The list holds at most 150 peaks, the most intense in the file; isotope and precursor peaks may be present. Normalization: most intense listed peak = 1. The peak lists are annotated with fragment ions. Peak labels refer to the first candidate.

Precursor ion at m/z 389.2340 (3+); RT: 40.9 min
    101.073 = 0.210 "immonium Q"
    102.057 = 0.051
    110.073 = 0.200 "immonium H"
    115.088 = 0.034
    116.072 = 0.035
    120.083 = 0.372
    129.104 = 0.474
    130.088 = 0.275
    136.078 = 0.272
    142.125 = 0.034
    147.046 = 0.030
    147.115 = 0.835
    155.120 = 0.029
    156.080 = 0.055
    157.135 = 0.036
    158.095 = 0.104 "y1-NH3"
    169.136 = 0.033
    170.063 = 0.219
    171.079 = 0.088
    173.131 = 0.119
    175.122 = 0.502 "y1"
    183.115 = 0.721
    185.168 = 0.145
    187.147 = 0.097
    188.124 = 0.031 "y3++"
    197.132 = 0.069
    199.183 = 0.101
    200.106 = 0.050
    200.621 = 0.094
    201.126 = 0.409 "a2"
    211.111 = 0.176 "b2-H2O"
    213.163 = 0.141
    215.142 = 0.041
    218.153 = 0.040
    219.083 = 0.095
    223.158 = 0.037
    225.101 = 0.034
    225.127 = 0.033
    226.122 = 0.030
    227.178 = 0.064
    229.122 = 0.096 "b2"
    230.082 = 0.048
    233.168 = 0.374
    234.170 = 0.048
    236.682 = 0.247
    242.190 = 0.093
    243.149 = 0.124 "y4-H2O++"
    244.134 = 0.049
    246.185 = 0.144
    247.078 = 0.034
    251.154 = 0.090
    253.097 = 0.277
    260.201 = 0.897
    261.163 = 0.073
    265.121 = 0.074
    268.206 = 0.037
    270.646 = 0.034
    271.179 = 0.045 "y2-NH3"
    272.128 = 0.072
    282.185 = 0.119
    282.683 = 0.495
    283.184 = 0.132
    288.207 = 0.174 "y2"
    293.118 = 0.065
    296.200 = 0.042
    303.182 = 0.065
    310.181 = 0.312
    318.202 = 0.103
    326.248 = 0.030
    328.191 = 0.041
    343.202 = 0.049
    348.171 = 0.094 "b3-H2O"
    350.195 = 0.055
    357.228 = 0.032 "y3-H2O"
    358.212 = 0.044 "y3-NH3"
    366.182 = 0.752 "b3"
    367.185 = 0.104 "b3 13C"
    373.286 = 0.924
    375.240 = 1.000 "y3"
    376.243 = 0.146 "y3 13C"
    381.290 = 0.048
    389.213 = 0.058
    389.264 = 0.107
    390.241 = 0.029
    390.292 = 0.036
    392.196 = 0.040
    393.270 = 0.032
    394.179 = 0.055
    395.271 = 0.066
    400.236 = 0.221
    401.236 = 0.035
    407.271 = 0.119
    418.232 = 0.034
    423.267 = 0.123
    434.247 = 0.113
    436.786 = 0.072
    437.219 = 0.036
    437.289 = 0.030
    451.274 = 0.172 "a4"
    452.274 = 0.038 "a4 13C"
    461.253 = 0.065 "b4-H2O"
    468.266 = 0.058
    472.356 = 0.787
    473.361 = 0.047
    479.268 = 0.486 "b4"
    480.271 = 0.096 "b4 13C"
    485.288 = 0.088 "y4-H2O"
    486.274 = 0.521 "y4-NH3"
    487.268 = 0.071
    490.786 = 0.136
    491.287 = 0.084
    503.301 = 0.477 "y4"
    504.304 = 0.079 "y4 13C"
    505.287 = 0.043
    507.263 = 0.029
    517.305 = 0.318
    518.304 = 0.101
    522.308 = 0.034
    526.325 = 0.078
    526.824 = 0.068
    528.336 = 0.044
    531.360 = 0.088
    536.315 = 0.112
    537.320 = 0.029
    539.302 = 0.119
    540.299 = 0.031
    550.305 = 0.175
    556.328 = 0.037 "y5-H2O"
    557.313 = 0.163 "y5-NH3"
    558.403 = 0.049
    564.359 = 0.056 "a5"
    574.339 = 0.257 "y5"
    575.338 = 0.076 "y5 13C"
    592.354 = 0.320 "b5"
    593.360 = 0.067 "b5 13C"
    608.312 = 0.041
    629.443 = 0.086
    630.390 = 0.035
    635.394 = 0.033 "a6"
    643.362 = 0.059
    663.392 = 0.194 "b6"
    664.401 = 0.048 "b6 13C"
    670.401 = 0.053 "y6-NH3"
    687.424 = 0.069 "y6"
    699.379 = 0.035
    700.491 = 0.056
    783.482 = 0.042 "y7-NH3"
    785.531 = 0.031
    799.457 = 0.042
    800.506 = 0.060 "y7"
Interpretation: LDHLLAQSLR
Conf.: almost certain, 99%
PTMs: none
Elemental formula: C51H88N16O15
Mass error: +16.0 ppm
Explained intensity: 36%
Neutral mass: 1164.680 Da
Stretches of unproven order: L1-D2

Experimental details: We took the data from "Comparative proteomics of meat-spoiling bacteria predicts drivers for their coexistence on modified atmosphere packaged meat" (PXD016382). Experimental condition: material: bacterial cells; medium: meat simulation medium; time: exponential growth phase. Proteins were subjected to digestion with trypsin. Fragmentation was carried out by HCD, with Q Exactive HF-X as the instrument.